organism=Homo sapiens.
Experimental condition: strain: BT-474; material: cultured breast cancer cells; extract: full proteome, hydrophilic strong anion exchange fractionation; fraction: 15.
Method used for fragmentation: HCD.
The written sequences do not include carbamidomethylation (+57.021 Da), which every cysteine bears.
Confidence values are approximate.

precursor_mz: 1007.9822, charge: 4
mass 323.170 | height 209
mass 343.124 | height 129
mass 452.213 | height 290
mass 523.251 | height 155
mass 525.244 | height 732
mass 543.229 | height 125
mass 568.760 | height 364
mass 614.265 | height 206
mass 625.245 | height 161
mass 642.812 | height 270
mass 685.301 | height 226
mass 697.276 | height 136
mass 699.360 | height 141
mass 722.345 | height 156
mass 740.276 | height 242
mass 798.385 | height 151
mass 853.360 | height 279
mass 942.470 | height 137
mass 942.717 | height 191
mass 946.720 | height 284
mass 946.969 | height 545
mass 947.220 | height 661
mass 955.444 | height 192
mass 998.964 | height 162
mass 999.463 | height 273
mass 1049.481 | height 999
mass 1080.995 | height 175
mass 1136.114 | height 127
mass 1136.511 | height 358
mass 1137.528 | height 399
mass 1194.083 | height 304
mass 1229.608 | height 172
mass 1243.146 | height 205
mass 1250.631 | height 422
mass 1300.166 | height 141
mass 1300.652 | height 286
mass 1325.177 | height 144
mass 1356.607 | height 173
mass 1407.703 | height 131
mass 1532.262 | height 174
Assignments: y5 = 625.245; y6 = 740.276; y7 = 853.360; y9 = 1049.481; y9²⁺ = 525.244; y10 = 1136.511; y10²⁺ = 568.760; y12 = 1356.607; y18²⁺ = 955.444; y20²⁺ = 1080.995; y21²⁺ = 1137.528; y22²⁺ = 1194.083; y23²⁺ = 1250.631; y24²⁺ = 1300.166; y26²⁺ = 1407.703; y34³⁺ = 1229.608; y35⁴⁺ = 946.720; b3 = 343.124; b6 = 697.276; internal PPQ = 323.170; internal PPQE = 452.213; internal PPQEA = 523.251; y35⁴⁺+i = 946.969; y35⁴⁺+2i = 947.220
Shortlist:
1) [Carbamyl]-SDPPQEAAQFTSQVIILNHPGQISAGYSPVIDCHTAH: 90%
Modified residues: carbamylation on the N-terminus
Formula: C175H266N50O58S
Matched intensity: 72%
Organism: Homo sapiens
Residues whose order the peaks leave open: S1-D2, P4-E6, A7-T11, S12-Q13, N18-H19, P20-A25, G26-Y27, P29-V30, C33-H37